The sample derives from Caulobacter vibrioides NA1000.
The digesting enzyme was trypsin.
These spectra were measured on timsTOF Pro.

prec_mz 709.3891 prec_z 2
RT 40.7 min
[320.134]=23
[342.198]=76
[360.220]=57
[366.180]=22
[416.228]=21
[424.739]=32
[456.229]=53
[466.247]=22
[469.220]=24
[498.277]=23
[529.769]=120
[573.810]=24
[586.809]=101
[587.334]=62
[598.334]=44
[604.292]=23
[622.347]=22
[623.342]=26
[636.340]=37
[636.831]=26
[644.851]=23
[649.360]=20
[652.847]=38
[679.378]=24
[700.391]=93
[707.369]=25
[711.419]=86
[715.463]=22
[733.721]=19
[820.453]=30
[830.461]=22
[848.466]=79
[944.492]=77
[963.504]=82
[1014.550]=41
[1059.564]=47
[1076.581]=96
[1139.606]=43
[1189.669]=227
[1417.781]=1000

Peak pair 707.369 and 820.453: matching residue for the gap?
Gap 113.084: leucine or isoleucine (L/I), residue mass 113.084.

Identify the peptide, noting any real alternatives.
LDLLDHLTHNVK
Confidence: 99%

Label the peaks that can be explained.
mz,ion
342.198,b3
360.220,y3
416.228,y7-17^2+
424.739,y7^2+
586.809,b10^2+
598.334,y5
636.340,b11^2+
652.847,y11^2+
679.378,a6
700.391,prec-18^2+
707.369,b6
711.419,y6
820.453,b7
830.461,y7-18
848.466,y7
963.504,y8
1059.564,y9-17
1076.581,y9
1189.669,y10
1417.781,prec

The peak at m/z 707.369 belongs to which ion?
m/z 707.369 is b6: the first 6 residues (LDLLDH), charge 1+.

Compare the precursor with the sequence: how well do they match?
The deviation from the calculated m/z of 709.3935 is -6.2 ppm.